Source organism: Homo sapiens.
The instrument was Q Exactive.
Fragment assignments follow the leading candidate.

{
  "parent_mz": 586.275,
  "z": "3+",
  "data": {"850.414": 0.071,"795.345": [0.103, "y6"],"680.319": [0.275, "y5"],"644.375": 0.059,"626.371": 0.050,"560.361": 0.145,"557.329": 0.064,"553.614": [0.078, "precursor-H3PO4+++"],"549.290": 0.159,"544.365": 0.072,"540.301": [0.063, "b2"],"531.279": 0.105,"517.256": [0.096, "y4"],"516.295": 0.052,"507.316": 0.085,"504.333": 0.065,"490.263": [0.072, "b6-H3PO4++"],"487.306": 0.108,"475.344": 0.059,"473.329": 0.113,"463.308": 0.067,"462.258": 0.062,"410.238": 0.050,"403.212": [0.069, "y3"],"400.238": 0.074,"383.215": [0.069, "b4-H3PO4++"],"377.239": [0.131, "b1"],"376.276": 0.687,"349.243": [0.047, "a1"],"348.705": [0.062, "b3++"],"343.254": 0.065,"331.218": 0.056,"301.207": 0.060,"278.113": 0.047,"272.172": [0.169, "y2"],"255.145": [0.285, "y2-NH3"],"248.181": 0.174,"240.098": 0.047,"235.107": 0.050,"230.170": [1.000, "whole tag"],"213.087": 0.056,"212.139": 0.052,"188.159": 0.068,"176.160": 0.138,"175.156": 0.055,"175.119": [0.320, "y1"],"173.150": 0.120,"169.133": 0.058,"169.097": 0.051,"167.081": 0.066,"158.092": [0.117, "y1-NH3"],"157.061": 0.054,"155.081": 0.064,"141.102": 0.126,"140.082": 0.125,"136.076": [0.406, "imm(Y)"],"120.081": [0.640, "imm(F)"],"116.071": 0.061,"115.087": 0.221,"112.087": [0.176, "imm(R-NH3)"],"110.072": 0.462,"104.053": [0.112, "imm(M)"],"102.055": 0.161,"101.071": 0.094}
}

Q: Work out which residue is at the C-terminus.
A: Arginine (R).

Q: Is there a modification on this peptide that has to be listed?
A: Yes, specifically a TMT 6/10/11-plex tag on the N-terminus and phosphorylation on S4.

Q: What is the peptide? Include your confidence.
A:
1) [TMT6plex]-FYRS[Phospho]VDYNMPR [99%]

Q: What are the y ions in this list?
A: y1, y2, y3, y4, y5 and y6.